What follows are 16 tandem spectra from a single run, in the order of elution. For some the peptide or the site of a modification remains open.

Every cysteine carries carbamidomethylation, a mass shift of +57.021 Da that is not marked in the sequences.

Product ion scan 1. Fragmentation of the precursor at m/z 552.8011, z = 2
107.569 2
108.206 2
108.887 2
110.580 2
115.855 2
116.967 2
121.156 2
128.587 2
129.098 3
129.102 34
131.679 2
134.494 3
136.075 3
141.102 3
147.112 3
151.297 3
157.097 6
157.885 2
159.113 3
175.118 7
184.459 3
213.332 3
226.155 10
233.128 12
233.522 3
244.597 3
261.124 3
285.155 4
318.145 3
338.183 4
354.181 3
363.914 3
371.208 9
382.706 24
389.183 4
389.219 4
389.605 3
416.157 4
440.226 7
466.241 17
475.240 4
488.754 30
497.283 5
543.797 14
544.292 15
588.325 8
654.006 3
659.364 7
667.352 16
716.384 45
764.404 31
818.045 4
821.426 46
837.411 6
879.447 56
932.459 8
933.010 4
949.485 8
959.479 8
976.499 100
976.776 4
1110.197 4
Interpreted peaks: 136.075 is Y immonium, 175.118 is y1, 226.155 is b2, 233.128 is PY-CO internal, 261.124 is PY internal, 318.145 is PYG internal, 338.183 is y2, 371.208 is b3-H2O, 389.183 is PYGA internal, 389.219 is b3, 440.226 is y7++, 475.240 is y3, 488.754 is y8++, 543.797 is parent-H2O++, 544.292 is parent-NH3++, 588.325 is y4, 659.364 is y5, 716.384 is y6, 879.447 is y7, 959.479 is y8-NH3, 976.499 is y8
Best hit: KPYGALHYR (confidence 99%)
Share of listed intensity explained: 55%
Taxon: Flavobacterium johnsoniae

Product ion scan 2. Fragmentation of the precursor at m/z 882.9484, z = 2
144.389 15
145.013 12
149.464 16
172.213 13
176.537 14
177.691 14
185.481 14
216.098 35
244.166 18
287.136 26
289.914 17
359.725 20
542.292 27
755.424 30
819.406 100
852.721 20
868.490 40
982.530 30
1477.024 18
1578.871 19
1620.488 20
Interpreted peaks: 216.098 is b2, 244.166 is y2, 287.136 is b3, 542.292 is y5, 868.490 is y8, 982.530 is y9
Best hit: NTAFSYVNPTKPSNPK (confidence 90%)
Share of listed intensity explained: 34%
Taxon: Flavobacterium johnsoniae

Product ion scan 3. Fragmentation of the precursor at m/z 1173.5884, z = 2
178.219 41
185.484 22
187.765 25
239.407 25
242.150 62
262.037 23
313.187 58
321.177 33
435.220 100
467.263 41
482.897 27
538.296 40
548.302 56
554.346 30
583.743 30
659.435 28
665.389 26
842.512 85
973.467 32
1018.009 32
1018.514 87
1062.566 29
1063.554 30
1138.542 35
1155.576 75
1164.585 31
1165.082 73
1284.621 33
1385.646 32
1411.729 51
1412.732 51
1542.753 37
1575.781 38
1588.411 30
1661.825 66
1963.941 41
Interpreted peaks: 242.150 is b3, 313.187 is b4, 321.177 is y3, 435.220 is y4, 467.263 is b6-H2O, 538.296 is b7-H2O, 548.302 is y5, 973.467 is y17-NH3++, 1018.514 is y9, 1138.542 is y10-NH3, 1155.576 is y10, 1164.585 is parent-H2O++, 1165.082 is parent-NH3++, 1411.729 is y12, 1412.732 is y12 13C, 1661.825 is y14
Best hit: AGLAATAESYKQHNQDLINSSK (confidence 90%)
Share of listed intensity explained: 57%
Taxon: Flavobacterium johnsoniae

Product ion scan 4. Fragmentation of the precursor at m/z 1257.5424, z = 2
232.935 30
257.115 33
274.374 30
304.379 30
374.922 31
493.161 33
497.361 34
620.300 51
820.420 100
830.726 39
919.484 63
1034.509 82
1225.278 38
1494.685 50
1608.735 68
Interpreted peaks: 620.300 is y5, 820.420 is y7, 919.484 is y8, 1034.509 is y9, 1608.735 is y14
Best hit: TGSVDEWMDCGNKDVTVETNTR (confidence 60%); alternatively other (confidence 40%)

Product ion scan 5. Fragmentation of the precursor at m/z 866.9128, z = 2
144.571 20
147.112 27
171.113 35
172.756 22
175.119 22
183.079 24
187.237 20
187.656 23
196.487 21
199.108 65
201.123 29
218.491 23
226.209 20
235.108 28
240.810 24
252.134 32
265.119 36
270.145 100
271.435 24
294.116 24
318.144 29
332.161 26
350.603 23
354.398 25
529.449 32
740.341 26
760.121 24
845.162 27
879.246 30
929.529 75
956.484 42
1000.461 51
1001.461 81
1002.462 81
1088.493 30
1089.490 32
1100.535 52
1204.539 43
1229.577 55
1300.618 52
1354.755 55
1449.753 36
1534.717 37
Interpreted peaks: 147.112 is y1, 171.113 is a2, 199.108 is b2, 252.134 is b3-H2O, 270.145 is b3, 332.161 is PAY internal, 956.484 is y8, 1100.535 is y10, 1229.577 is y11, 1300.618 is y12, 1534.717 is y14
Best hit: TPAYAEGSGQYANYLK (confidence 90%)
Share of listed intensity explained: 33%
Taxon: Flavobacterium johnsoniae

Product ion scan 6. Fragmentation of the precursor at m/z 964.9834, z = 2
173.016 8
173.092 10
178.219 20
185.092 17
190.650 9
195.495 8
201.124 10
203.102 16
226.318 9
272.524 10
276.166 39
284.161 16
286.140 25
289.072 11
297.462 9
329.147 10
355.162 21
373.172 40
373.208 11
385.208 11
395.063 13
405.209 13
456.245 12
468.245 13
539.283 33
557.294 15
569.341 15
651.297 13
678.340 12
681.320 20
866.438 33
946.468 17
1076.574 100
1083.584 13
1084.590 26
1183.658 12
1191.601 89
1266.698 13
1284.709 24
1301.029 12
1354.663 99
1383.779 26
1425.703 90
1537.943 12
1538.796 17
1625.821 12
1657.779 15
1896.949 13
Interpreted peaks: 185.092 is b2-H2O, 201.124 is SL internal, 203.102 is b2, 276.166 is y2, 286.140 is b3-H2O, 373.172 is b4-H2O, 373.208 is TSLA internal, 405.209 is y3, 557.294 is b6-H2O, 681.320 is y5, 866.438 is y7, 946.468 is y8-NH3, 1076.574 is y9, 1191.601 is y10, 1354.663 is y11, 1425.703 is y12, 1538.796 is y13, 1625.821 is y14
Best hit: TTTSLAYDIPGKFEETR (confidence 99%)
Share of listed intensity explained: 61%
Taxon: Flavobacterium johnsoniae

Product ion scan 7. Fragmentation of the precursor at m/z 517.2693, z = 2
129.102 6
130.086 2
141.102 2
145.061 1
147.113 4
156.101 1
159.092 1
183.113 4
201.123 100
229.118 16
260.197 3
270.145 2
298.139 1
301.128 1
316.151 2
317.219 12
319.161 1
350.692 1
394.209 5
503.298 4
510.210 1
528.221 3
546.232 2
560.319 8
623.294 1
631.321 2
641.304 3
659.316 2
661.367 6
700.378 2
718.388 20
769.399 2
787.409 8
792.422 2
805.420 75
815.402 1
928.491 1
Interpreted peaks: 129.102 is y1-H2O, 130.086 is y1-NH3, 145.061 is SG internal, 147.113 is y1, 159.092 is W immonium, 201.123 is a2, 229.118 is b2, 260.197 is y2, 298.139 is b3-H2O, 301.128 is GWG internal, 316.151 is b3, 317.219 is y3, 350.692 is y7-H2O++, 394.209 is y8-H2O++, 503.298 is y4, 560.319 is y5, 661.367 is y6, 700.378 is y7-H2O, 718.388 is y7, 787.409 is y8-H2O, 805.420 is y8
Best hit: DLSGTGWGLK (confidence 65%); alternatively DISGTGWGLK (confidence 35%)

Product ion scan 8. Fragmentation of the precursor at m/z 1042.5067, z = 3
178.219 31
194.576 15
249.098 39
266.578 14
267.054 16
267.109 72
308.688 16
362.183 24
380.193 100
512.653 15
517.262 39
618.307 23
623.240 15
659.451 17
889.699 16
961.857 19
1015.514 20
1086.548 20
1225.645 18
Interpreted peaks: 249.098 is b2-H2O, 267.109 is b2, 362.183 is b3-H2O, 380.193 is b3, 517.262 is y5, 618.307 is y6, 1015.514 is y9, 1086.548 is y10
Best hit: EHIIPQSVFNEQSPM[Oxidation]VADAHFITPTDGK selected as M+1 (confidence 50%); alternatively EHIIPQSVFDEKSPM[Oxidation]VADAHFITPTDGK (confidence 10%); alternatively other (confidence 40%)

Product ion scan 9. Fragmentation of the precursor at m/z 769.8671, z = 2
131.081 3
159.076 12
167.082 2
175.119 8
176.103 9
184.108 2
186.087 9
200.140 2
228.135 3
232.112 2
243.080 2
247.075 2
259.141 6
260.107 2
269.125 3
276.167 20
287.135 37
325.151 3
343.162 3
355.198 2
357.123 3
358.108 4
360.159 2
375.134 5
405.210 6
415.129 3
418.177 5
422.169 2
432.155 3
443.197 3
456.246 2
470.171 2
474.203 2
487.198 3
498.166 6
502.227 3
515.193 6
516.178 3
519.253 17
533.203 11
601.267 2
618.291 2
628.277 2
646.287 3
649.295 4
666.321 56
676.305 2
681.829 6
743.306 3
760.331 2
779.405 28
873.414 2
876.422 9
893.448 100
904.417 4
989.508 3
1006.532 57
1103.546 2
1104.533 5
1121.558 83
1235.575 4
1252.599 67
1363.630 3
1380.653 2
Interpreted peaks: 131.081 is a2, 159.076 is b2, 175.119 is y1, 186.087 is GQ internal, 200.140 is IN-CO internal, 228.135 is IN internal, 232.112 is QM-CO internal, 247.075 is MD internal, 259.141 is a3, 260.107 is QM internal, 269.125 is b3-H2O, 276.167 is y2, 287.135 is b3, 343.162 is DIN internal, 360.159 is MDI internal, 375.134 is QMD internal, 405.210 is y3, 418.177 is b4, 432.155 is GQMD internal, 456.246 is DINI internal, 474.203 is MDIN internal, 502.227 is y4-NH3, 515.193 is b5-H2O, 516.178 is b5-NH3, 519.253 is y4, 533.203 is b5, 618.291 is y10-NH3++, 628.277 is b6-H2O, 646.287 is b6, 649.295 is y5-NH3, 666.321 is y5, 681.829 is y11-H2O++, 743.306 is b7-NH3, 760.331 is b7, 779.405 is y6, 873.414 is b8, 876.422 is y7-NH3, 893.448 is y7, 989.508 is y8-NH3, 1006.532 is y8, 1103.546 is y9-H2O, 1104.533 is y9-NH3, 1121.558 is y9, 1235.575 is y10-NH3, 1252.599 is y10, 1363.630 is y11-NH3, 1380.653 is y11
Best hit: TGQMDINIFNETR (confidence 99%)
Share of listed intensity explained: 92%
Taxon: Flavobacterium johnsoniae

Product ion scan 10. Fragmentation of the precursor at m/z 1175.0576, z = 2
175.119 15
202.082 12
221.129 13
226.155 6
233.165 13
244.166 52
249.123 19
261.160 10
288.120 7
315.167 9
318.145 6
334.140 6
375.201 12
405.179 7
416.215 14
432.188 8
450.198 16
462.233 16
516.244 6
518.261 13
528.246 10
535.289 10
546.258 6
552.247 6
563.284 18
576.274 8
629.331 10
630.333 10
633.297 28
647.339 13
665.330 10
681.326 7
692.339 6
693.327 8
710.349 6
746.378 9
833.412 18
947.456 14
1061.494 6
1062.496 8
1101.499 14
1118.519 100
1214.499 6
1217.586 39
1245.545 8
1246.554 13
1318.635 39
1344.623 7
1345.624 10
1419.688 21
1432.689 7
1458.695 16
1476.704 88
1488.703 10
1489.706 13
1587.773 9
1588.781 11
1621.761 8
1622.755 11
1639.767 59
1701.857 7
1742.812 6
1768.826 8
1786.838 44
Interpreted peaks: 175.119 is y1, 202.082 is SN internal, 221.129 is a2, 233.165 is IF-CO internal, 249.123 is b2, 261.160 is IF internal, 288.120 is SAE internal, 315.167 is SNI internal, 318.145 is b3-H2O, 375.201 is y3, 416.215 is TSNI internal, 432.188 is b4-H2O, 450.198 is b4, 462.233 is y4, 535.289 is a5, 546.258 is b5-NH3, 563.284 is b5, 576.274 is y5, 633.297 is y6, 692.339 is b6-H2O, 693.327 is b6-NH3, 710.349 is b6, 746.378 is y7, 833.412 is y8, 947.456 is y9, 1061.494 is y10, 1062.496 is y10 13C, 1101.499 is y11-NH3, 1118.519 is y11, 1217.586 is y12, 1318.635 is y13, 1419.688 is y14, 1458.695 is y15-H2O, 1476.704 is y15, 1621.761 is y16-H2O, 1622.755 is y16-NH3, 1639.767 is y16, 1768.826 is y17-H2O, 1786.838 is y17
Best hit: FTSNIFYGTTVGNNSLGNSAER (confidence 99%)
Share of listed intensity explained: 74%
Taxon: Flavobacterium johnsoniae

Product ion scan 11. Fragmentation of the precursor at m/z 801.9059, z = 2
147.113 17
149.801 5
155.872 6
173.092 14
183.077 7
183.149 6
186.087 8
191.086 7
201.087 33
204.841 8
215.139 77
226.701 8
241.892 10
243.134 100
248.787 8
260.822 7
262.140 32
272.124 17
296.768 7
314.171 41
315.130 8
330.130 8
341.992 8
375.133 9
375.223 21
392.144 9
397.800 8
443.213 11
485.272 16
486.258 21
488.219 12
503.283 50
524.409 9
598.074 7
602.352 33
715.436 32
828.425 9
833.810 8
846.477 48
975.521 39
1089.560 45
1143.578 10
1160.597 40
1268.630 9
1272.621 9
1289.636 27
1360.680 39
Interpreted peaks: 147.113 is y1, 173.092 is EA-CO internal, 183.077 is EA-H2O internal, 186.087 is AN internal, 201.087 is EA internal, 215.139 is a2, 243.134 is b2, 262.140 is y2, 272.124 is AEA internal, 314.171 is b3, 315.130 is EAN internal, 330.130 is EAE internal, 375.133 is NEM internal, 375.223 is y3, 443.213 is b4, 485.272 is y4-H2O, 486.258 is y4-NH3, 488.219 is NEML internal, 503.283 is y4, 602.352 is y5, 715.436 is y6, 846.477 is y7, 975.521 is y8, 1089.560 is y9, 1143.578 is y10-NH3, 1160.597 is y10, 1272.621 is y11-NH3, 1289.636 is y11, 1360.680 is y12
Best hit: LEAEANEMLVQLDK (confidence 99%)
Share of listed intensity explained: 85%
Taxon: Flavobacterium johnsoniae

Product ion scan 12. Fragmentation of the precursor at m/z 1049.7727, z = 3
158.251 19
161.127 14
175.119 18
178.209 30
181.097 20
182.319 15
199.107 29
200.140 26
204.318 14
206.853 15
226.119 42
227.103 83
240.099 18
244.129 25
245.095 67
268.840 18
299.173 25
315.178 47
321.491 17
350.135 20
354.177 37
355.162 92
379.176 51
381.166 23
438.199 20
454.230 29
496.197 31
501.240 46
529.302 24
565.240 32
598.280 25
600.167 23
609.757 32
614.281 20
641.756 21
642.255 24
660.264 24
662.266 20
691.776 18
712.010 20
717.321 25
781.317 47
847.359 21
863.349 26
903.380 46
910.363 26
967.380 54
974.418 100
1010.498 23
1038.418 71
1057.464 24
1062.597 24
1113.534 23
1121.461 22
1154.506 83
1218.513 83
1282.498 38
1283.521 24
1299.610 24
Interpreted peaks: 175.119 is y1, 315.178 is y3-CH4SO, 350.135 is GYE internal, 355.162 is PEQ internal, 379.176 is y3, 381.166 is GWH internal, 454.230 is PEQV internal, 496.197 is DGWH internal, 501.240 is y5-CH4SO, 565.240 is y5, 598.280 is b6, 609.757 is y12-CH4SO++, 641.756 is y12++, 642.255 is y12++ 13C, 717.321 is y7-CH4SO, 781.317 is y7, 903.380 is y9-CH4SO, 910.363 is y8, 967.380 is y9, 974.418 is y10-CH4SO, 1038.418 is y10, 1121.461 is y11-CH4SO, 1218.513 is y12-CH4SO, 1282.498 is y12, 1283.521 is b23-NH3++
Best hit: GSPEQVIDGWHYFGYEPM[Oxidation]AGETDADM[Oxidation]GR (confidence 90%)
Share of listed intensity explained: 52%
Taxon: Flavobacterium johnsoniae

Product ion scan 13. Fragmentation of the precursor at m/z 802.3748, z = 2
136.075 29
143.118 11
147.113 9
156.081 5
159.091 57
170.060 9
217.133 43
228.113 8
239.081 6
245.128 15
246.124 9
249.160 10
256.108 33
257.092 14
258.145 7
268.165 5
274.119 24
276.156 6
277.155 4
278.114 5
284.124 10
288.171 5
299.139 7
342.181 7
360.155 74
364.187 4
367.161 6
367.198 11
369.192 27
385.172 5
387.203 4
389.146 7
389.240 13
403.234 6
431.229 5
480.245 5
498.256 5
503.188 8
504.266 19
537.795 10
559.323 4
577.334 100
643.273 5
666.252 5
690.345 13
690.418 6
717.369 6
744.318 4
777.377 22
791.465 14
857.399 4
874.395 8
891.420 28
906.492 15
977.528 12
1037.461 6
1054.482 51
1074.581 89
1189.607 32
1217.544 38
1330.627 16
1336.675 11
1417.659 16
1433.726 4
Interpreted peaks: 136.075 is Y immonium, 147.113 is y1, 159.091 is W immonium, 246.124 is a2, 249.160 is LY-CO internal, 256.108 is b2-H2O, 258.145 is y2-H2O, 274.119 is b2, 276.156 is y2, 277.155 is LY internal, 278.114 is YN internal, 364.187 is SLY internal, 369.192 is b3-H2O, 387.203 is b3, 389.146 is SWD internal, 389.240 is y3, 503.188 is NSWD internal, 504.266 is y4, 690.345 is y5, 777.377 is y6, 874.395 is y7-NH3, 891.420 is y7, 1037.461 is y8-NH3, 1054.482 is y8, 1217.544 is y9, 1330.627 is y10, 1417.659 is y11
Best hit: WSLYYNSWDLEK (confidence 99%)
Share of listed intensity explained: 45%
Taxon: Flavobacterium johnsoniae
Probably mixed in: AVPFDPADTIPLGYK/2 at m/z 802.42, with 268.165 is b3, 367.198 is y3, 577.334 is y5, 690.418 is y6, 791.465 is y7, 906.492 is y8, 977.528 is y9, 1074.581 is y10, 1189.607 is y11, 1336.675 is y12, 1433.726 is y13

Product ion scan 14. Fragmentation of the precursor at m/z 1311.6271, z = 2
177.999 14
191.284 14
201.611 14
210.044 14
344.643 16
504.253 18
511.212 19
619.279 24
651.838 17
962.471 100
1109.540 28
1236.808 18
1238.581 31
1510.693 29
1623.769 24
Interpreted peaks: 504.253 is y4, 511.212 is b5-H2O, 619.279 is y5, 962.471 is y8, 1109.540 is y9, 1238.581 is y10, 1510.693 is y13, 1623.769 is y14
Best hit: EGVNEGTLAQLSNAEFPFVDQSNR (confidence 90%)
Share of listed intensity explained: 72%
Taxon: Flavobacterium johnsoniae

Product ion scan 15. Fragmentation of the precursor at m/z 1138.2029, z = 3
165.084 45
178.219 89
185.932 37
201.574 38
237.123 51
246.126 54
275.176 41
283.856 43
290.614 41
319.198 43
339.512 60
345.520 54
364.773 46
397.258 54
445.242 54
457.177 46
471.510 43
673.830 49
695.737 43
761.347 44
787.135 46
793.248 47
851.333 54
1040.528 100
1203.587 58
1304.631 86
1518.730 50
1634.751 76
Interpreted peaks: 237.123 is a2, 397.258 is y3, 851.333 is b7-NH3, 1040.528 is y9, 1203.587 is y10, 1304.631 is y11, 1518.730 is y13
Best hit: YTNFNNNPDLTCILVDDVTYSNANWAHLK (confidence 60%); alternatively other (confidence 40%)

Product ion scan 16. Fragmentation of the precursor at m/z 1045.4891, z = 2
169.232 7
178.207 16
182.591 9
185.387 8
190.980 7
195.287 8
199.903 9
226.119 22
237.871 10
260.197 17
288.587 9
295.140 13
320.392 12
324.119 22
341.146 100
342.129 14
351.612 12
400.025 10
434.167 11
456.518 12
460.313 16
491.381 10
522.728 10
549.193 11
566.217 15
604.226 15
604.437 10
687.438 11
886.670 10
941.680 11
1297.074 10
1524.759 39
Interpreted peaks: 260.197 is y2, 295.140 is a3, 324.119 is PDE-H2O internal, 341.146 is PQD internal, 342.129 is PDE internal, 434.167 is b4-NH3, 460.313 is y4, 549.193 is b5-NH3, 566.217 is b5, 604.226 is PDEFD internal, 687.438 is y6, 1524.759 is y13
Best hit: [Gln->pyro-Glu]-QNPQDPDEFDYANITVLK (confidence 60%); alternatively other (confidence 40%)

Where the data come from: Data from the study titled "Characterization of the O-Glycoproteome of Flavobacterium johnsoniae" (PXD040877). Species sampled: Flavobacterium johnsoniae UW101. Recorded for this sample: strain: UW101; extract: SDS-PAGE gel bands, trypsin digest. Protein cleavage by trypsin. Mass spectrometer used: Orbitrap Fusion Lumos.